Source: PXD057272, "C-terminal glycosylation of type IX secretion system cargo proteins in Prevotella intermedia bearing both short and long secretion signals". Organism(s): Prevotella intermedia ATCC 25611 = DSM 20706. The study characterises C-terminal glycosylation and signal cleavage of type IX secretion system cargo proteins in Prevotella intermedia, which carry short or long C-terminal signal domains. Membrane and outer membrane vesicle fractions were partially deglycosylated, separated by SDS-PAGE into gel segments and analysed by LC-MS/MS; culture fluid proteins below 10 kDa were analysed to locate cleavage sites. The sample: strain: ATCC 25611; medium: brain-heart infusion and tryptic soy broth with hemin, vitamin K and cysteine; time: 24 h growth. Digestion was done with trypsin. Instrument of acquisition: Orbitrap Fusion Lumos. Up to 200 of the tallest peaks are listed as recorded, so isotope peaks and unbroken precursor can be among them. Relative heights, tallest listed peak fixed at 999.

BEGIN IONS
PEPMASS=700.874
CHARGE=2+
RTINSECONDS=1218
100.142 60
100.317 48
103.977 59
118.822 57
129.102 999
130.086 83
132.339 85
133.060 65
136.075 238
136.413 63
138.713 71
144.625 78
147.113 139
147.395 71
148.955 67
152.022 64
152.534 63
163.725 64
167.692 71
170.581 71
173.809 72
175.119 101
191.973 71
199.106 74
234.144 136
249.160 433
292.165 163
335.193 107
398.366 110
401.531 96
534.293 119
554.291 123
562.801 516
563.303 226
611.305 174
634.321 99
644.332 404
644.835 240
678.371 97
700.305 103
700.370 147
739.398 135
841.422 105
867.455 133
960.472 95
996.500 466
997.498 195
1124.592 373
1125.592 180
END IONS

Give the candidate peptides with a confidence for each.
IYKEQKFETSK 99%

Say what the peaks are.
129.102 -> y1-H2O, 130.086 -> y1-NH3, 136.075 -> imm. Y, 147.113 -> y1, 234.144 -> y2, 249.160 -> a2, 292.165 -> int. YK, 335.193 -> y3, 534.293 -> b4, 554.291 -> y9-NH3++, 562.801 -> y9++, 563.303 -> y9++ iso1, 611.305 -> y5, 644.332 -> y10++, 644.835 -> y10++ iso1, 739.398 -> y6, 867.455 -> y7, 996.500 -> y8, 997.498 -> y8 iso1, 1124.592 -> y9, 1125.592 -> y9 iso1

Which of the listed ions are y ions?
y1, y2, y3, y5, y6, y7, y8, y9 and y10.

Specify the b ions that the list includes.
b4.

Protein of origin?
DNA topoisomerase IV (CUC04_05105, A0A2G9IGE2), residues 420 to 430 (other genes whose proteins hold it: 13).